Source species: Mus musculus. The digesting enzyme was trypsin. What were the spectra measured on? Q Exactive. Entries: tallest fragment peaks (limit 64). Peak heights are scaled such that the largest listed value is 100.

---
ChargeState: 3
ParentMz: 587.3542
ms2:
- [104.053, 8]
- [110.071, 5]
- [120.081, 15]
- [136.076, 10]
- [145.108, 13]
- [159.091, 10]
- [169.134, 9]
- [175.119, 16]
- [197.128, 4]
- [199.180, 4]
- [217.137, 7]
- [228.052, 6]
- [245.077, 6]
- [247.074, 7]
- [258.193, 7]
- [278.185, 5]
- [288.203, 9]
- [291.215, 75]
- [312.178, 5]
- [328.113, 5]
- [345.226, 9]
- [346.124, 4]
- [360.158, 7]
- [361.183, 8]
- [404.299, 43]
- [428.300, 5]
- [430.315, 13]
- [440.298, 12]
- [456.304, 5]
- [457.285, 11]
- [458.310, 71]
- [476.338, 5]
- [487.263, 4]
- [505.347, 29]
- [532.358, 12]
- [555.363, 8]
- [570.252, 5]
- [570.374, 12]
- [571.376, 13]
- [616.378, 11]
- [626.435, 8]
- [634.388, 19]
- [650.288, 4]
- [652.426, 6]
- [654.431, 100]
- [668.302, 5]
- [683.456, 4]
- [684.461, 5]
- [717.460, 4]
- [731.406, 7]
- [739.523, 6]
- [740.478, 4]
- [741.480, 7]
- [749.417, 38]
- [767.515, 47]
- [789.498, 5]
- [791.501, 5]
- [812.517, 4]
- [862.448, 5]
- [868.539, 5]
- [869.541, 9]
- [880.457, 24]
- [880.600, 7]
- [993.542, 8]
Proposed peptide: [iTRAQ4plex]-ISLPVILMDETLK[iTRAQ4plex] (prob. 0.99)
PTMs: an iTRAQ 4-plex tag on the N-terminus and an iTRAQ 4-plex tag on K13
Calculated mass: 1759.0409 Da
Precursor mass error: -0.1 ppm
Share of listed intensity explained: 73%
Backbone bonds with an ion: 12 of 12
Protein: Sarcoplasmic/endoplasmic reticulum calcium ATPase 2 (Atp2a2, O55143)
Residues: 972-984
Organism: Mus musculus
Precursor neutral mass: 1759.041 Da
Fragment matches: 104.053: immonium M, 145.108: tag ion, 169.134: PV-CO internal, 197.128: PV internal, 245.077: DE internal, 247.074: MD internal, 258.193: b1, 291.215: y1, 328.113: DET-H2O internal, 345.226: b2, 346.124: DET internal, 360.158: LMD internal, 404.299: y2, 430.315: a3, 440.298: b3-H2O, 457.285: VILM internal, 458.310: b3, 505.347: y3, 555.363: b4, 616.378: y4-H2O, 626.435: a5, 634.388: y4, 654.431: b5, 731.406: y5-H2O, 739.523: a6, 749.417: y5, 767.515: b6, 862.448: y6-H2O, 880.457: y6, 880.600: b7, 993.542: y7